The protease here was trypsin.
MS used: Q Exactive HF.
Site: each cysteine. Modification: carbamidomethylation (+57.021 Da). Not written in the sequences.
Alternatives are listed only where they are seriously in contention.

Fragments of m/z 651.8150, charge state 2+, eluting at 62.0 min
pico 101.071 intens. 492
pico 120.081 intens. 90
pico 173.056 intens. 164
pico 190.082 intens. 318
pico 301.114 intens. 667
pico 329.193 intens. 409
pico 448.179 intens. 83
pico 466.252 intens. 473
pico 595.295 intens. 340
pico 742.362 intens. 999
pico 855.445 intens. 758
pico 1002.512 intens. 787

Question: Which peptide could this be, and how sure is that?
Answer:
1) DGQFLFEHGPR (99%)

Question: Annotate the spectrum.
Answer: {"Imm-Q": 101.071, "Imm-F": 120.081, "b2": 173.056, "b3": 301.114, "y3": 329.193, "b4": 448.179, "y4": 466.252, "y5": 595.295, "y6": 742.362, "y7": 855.445, "y8": 1002.512}